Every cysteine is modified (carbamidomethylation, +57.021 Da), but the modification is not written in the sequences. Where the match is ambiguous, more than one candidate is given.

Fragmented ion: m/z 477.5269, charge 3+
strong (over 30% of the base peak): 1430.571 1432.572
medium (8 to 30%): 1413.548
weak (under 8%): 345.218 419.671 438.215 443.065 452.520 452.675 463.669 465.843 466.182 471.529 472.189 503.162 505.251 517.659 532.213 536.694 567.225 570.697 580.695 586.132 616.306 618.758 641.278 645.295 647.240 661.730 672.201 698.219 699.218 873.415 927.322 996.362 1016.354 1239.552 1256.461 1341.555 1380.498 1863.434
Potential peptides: {"MRDEILDCAVR + an iron(III) ion in place of three protons (+52.911 Da) (site open)": "tentative, 40%"}
Measured neutral mass: 1429.559 Da
Peak labels: precursor-18^3+ (471.53); b4 (532.21); y4 (505.25); b5 (645.30); b10 (1256.46); y3 (345.22); b7^2+ (463.67); b9-17^2+ (570.70)

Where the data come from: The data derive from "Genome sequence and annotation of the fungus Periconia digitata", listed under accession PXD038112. Taxon: Periconia digitata. The enzyme used for digestion was trypsin. Spectra were acquired on timsTOF Pro.